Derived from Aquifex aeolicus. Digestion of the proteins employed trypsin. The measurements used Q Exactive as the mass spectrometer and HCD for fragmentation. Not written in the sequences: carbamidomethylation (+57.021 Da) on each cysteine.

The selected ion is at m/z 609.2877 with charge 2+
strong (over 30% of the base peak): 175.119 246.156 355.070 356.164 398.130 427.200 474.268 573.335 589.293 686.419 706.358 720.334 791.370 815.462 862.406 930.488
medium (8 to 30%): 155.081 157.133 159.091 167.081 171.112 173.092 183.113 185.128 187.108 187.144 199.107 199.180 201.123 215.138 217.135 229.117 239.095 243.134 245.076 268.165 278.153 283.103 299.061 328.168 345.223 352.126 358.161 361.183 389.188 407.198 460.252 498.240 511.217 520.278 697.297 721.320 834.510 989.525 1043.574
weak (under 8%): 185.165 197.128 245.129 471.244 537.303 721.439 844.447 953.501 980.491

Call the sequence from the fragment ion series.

Precursor neutral mass is 1216.561 Da (m/z 609.2877, charge state 2+).

y ladder as read from the C-terminus, with water plus a proton (19.018) as the base:
y1 175.119: +156.101 = R
y2 246.156: +71.037 = A
y3 361.183: +115.027 = D
y4 474.268: +113.085 = L/I
y5 589.293: +115.025 = D
y6 720.334: +131.041 = M
y7 791.370: +71.036 = A
y8 862.406: +71.036 = A
How far from the last y ion to MH+? 355.16 = a gap, left open

b ions, from the N-terminus, starting at a proton (1.007):
b 356.164: +355.157 = a gap, left open
b 427.200: +71.036 = A
b 498.240: +71.040 = A

What the steps support is [gap 355.157]AAMDLDAR; they leave the rest open. L stands for leucine or isoleucine, which have the same mass.

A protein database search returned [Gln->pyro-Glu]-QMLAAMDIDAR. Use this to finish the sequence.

Gap 355.157 -> [Gln->pyro-Glu]-QML (355.157)
Whole peptide: calculated 1216.558 Da, measured 1216.561.

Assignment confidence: 99%
Assignments: 157.133 [internal LA-CO], 175.119 [y1], 185.128 [internal LA], 201.123 [internal DI-CO], 229.117 [internal DI], 246.156 [y2], 328.168 [a3], 356.164 [b3], 361.183 [y3], 427.200 [b4], 474.268 [y4], 498.240 [b5], 589.293 [y5], 720.334 [y6], 791.370 [y7], 862.406 [y8]
Probable second peptide in the scan: ATLDELIDAVR, charge 2, m/z 608.33; its peaks: 173.092 [b2], 345.223 [y3], 460.252 [y4], 573.335 [y5], 686.419 [y6], 815.462 [y7], 930.488 [y8], 1043.574 [y9]